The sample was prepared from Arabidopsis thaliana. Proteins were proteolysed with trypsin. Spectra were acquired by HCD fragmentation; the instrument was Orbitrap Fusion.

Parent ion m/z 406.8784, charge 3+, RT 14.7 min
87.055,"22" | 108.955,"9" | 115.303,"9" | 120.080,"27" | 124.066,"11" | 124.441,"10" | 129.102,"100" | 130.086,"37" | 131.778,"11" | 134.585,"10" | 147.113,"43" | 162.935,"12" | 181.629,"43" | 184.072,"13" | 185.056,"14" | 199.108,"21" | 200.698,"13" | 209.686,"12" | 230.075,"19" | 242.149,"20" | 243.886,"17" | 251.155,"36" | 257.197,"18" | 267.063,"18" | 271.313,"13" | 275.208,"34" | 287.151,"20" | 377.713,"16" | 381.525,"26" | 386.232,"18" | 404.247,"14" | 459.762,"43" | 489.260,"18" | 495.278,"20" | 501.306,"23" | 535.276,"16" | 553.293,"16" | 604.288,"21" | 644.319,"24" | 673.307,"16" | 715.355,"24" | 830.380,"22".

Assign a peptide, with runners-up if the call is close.
- NDAFRNPEKK (prob. 99%)

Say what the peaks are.
ion	m/z
y1+	147.11
y2+	275.21
y3+	404.25
y4+	501.31
y4++	251.16
y6++	386.23
y7++	459.76
y8++	495.28
b2+	230.08
b5+	604.29
y1-H2O+	129.10
y1-NH3+	130.09
y2-H2O+	257.20
y4-H2O++	242.15
y6-NH3++	377.71
a1+	87.06
Imm-F	120.08

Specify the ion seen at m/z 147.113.
At m/z 147.113: y1+, corresponding to the last residue (K), charge 1+.